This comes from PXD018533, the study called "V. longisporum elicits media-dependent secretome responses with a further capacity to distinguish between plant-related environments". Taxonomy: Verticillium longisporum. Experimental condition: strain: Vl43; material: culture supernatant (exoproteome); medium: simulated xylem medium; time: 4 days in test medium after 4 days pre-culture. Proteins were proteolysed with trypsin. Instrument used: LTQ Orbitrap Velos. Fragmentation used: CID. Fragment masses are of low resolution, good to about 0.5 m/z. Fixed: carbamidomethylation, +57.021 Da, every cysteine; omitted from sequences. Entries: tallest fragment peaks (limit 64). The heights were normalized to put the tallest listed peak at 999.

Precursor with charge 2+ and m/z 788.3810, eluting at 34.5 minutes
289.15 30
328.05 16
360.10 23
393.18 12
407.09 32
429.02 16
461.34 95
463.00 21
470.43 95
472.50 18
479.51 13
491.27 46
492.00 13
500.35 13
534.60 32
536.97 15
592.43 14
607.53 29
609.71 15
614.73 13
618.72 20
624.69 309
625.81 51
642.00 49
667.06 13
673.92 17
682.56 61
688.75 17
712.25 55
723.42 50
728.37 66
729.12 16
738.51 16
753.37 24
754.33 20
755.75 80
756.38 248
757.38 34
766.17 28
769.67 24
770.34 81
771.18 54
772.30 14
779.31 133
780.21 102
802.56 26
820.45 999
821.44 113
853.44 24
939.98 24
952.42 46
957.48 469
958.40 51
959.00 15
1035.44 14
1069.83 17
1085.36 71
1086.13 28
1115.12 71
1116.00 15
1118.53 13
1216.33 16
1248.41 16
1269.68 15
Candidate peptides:
#1 [+27.9949]-ALDYQHPVYTAGGR: 85%
Modifications: formylation on the N-terminus
Elemental formula: C70H102N20O22
Monoisotopic mass: 1574.7478 Da
Explained intensity: 70%
Precursor neutral mass: 1574.747 Da
Ions assigned: y3 (289.15), y4 (360.10), y5 (461.34), y9-H2O++ (470.43), b4 (491.27), y11++ (624.69), y12++ (682.56), y7 (723.42), a6 (728.37), b6 (756.38), b6 13C (757.38), parent-H2O++ (779.31), y8-H2O (802.56), y8 (820.45), y8 13C (821.44), b7 (853.44), b8 (952.42), y9 (957.48), y9 13C (958.40)